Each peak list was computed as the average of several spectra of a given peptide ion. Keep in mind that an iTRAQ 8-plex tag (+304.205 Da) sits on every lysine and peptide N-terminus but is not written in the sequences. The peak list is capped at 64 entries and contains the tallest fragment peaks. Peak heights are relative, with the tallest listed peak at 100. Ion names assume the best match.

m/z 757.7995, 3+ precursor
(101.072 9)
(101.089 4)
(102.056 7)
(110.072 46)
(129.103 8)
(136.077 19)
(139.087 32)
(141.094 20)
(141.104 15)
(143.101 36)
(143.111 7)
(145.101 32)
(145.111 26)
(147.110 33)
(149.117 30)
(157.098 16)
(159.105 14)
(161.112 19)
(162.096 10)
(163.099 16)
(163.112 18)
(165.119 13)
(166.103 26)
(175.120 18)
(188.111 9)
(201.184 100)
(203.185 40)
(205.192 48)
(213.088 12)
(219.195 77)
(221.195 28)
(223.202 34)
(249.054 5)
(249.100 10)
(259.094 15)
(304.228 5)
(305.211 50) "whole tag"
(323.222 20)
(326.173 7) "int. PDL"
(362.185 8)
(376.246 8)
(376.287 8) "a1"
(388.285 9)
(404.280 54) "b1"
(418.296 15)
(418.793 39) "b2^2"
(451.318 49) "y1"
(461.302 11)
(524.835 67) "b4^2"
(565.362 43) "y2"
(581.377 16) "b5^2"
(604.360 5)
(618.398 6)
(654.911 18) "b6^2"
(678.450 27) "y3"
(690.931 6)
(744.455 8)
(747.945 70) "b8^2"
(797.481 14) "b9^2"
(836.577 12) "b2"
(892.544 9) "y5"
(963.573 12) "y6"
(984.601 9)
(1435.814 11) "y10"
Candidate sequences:
- VKPDLFADVINK	99%
Theoretical neutral mass: 2270.3766 Da | Explained intensity: 35% | Order not shown by the fragments: P3-D4

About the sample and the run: Sample origin: Escherichia coli. For these spectra the fragmentation method was HCD.